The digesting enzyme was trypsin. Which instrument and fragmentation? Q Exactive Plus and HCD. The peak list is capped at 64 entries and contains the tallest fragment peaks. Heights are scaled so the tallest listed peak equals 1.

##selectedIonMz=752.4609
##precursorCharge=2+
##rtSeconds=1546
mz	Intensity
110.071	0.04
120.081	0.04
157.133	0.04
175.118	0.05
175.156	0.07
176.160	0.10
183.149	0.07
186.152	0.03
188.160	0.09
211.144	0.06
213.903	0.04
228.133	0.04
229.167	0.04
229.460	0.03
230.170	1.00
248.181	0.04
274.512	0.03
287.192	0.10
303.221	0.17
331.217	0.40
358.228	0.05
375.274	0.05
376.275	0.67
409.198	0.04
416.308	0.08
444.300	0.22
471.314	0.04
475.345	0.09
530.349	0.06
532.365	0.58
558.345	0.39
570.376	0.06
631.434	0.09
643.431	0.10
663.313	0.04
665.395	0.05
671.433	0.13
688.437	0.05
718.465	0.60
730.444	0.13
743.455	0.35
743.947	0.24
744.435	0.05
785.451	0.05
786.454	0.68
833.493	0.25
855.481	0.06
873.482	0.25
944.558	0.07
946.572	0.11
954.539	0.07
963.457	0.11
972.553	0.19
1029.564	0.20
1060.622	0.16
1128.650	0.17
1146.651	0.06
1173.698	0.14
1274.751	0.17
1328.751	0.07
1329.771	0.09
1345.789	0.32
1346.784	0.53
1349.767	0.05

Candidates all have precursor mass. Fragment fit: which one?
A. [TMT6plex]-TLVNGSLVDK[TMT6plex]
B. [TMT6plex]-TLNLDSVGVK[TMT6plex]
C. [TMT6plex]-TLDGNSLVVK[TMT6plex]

Best fit: B

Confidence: confident
Identified fragments: y1 = 376.275, y2 = 475.345, y3 = 532.365, y4 = 631.434, y5 = 718.465, y6 = 833.493, y7 = 946.572, y8 = 1060.622, y9 = 1173.698, b1 = 331.217, b2 = 444.300, b3 = 558.345, b4 = 671.433, b5 = 786.454, b6 = 873.482, b7 = 972.553, b8 = 1029.564, b9 = 1128.650, b6-H2O = 855.481, b7-H2O = 954.539, a1 = 303.221, a2 = 416.308, a3 = 530.349, a4 = 643.431, a7 = 944.558, prec-H2O++ = 743.455, prec-NH3++ = 743.947, internal-LN = 228.133, cleaved tag = 230.170